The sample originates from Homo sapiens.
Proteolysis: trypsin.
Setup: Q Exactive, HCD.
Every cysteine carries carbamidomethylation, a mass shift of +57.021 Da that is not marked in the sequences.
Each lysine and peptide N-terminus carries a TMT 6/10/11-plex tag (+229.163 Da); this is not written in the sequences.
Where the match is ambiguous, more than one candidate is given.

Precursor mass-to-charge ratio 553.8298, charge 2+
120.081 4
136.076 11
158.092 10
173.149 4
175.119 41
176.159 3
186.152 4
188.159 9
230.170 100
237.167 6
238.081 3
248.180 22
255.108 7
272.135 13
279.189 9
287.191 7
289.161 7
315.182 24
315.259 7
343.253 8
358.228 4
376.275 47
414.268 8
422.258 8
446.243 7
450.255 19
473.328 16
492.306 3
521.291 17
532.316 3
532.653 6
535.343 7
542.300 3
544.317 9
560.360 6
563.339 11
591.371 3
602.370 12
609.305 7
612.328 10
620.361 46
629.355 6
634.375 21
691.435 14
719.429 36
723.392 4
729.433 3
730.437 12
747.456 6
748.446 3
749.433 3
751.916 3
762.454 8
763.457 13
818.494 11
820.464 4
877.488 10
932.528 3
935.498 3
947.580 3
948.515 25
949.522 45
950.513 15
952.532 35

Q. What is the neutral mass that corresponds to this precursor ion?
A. 1105.645 Da, calculated as (m/z − 1.00728) × 2.

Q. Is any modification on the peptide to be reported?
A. The answer is no.

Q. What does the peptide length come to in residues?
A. 8 residues in total.

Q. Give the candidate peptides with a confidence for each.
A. GYIGVVNR
Probability correct: 0.99

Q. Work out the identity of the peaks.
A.
136.076: immonium Y
158.092: y1-NH3
175.119: y1
230.170: whole tag
272.135: y2-NH3
287.191: b1
289.161: y2
422.258: a2
450.255: b2
535.343: a3
544.317: y5
563.339: b3
620.361: b4
691.435: a5
719.429: b5
818.494: b6
820.464: y7
932.528: b7

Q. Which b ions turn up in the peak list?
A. b1, b2, b3, b4, b5, b6 and b7.

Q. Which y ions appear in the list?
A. y1, y2, y5 and y7.